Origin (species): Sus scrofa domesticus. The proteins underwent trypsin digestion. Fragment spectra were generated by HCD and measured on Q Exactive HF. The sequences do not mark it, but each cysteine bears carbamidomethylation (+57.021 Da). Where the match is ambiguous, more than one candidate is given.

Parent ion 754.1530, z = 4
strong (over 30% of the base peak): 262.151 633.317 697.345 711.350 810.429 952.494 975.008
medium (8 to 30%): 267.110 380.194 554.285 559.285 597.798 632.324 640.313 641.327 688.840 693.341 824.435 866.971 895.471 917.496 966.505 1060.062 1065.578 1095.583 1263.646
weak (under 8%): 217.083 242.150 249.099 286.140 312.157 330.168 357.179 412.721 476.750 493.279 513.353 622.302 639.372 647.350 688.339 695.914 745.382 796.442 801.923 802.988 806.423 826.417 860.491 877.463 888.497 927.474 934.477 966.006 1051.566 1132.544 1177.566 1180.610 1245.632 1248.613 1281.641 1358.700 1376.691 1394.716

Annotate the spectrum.
- y2, 262.151
- y5, 559.285
- y9++, 554.285
- y10++, 597.798
- y11++, 633.317
- y12++, 697.345
- y14++, 810.429
- y15++, 866.971
- y16++, 917.496
- y17++, 975.008
- y19++, 1060.062
- y20++, 1095.583
- b2, 267.110
- b3, 380.194
- b4, 493.279
- b5, 640.313
- b6, 711.350
- b7, 824.435
- b7++, 412.721
- b8, 895.471
- b9, 952.494
- b9++, 476.750
- b10, 1065.578
- b11, 1180.610
- b12, 1281.641
- b12++, 641.327
- y7-NH3, 826.417
- y8-NH3, 927.474
- y10-NH3, 1177.566
- y12-H2O++, 688.339
- y13-NH3++, 745.382
- y14-NH3++, 801.923
- y17-H2O++, 966.006
- y17-NH3++, 966.505
- b2-H2O, 249.099
- b5-H2O, 622.302
- b6-CH4SO, 647.350
- b6-H2O, 693.341
- b7-H2O, 806.423
- b8-H2O, 877.463
- b9-CH4SO, 888.497
- b9-H2O, 934.477
- b12-H2O, 1263.646
- b12-H2O++, 632.324
- a7, 796.442
- int. DT, 217.083
- int. IQ, 242.150
- int. GID, 286.140
- int. IDT-H2O, 312.157
- int. IDT, 330.168
- int. AGID, 357.179

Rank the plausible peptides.
EHLLM[+15.9949]ALAGIDTLLIQASYTQRPAESR (confidence 99%)

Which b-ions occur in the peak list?
b2, b3, b4, b5, b6, b7, b8, b9, b10, b11 and b12.

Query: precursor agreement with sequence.
Expected m/z 754.1498; deviation +4.2 ppm.